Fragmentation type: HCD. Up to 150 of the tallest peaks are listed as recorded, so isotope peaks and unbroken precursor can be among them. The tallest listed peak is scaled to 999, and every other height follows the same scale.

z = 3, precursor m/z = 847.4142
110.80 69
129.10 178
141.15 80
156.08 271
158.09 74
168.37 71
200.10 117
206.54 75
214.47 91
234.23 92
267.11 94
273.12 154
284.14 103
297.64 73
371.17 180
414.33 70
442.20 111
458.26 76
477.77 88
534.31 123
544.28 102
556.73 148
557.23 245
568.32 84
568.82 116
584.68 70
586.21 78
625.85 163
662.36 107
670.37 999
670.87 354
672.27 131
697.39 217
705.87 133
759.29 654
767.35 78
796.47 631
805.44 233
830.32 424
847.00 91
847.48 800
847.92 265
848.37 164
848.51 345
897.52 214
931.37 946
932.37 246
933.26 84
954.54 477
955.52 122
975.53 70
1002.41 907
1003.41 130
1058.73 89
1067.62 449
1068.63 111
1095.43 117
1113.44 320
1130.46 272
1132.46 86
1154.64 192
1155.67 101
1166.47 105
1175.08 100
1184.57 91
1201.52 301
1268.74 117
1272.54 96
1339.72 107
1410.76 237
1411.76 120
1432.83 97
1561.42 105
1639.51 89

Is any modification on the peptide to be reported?
Negative.

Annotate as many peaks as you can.
156.08 [y1 +H]; 284.14 [y2 +Q]; 371.17 [y3 +S]; 442.20 [y4 +A]; 557.23 [y5 +D]; 672.27 [y6 +D]; 759.29 [y7 +S]; 830.32 [y8 +A]; 931.37 [y9 +T]; 1002.41 [y10 +A]; 1130.46 [y11 +Q]; 1201.52 [y12 +A]; 1272.54 [y13 +A]; 697.39 [b6]; 796.47 [b7 +V]; 897.52 [b8 +T]; 954.54 [b9 +G]; 477.77 [b9^2+]; 1067.62 [b10 +I]; 534.31 [b10^2+]; 1154.64 [b11 +S]; 1339.72 [b13 +NA]; 670.37 [b13^2+]; 1410.76 [b14 +A]; 705.87 [b14^2+]; 805.44 [b16^2+ +QA]; 267.11 [y2-NH3]; 1113.44 [y11-NH3]; 556.73 [y11-H2O^2+]; 568.82 [b11-H2O^2+]; 625.85 [b12-H2O^2+]; 1184.57 [b24-NH3^2+]; 200.10 [int. QA]; 273.12 [int. SNA]; 670.87 [b13^2+ 13C]; 932.37 [y9 13C]; 1003.41 [y10 13C]; 1411.76 [b14 13C]

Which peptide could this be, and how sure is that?
KQLQQAVTGISNAAQATASDDASQH (0.99)

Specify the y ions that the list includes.
y1, y2, y3, y4, y5, y6, y7, y8, y9, y10, y11, y12 and y13.

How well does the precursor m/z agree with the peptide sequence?
The calculated value is m/z 847.4160, and the resulting error is -2.2 ppm.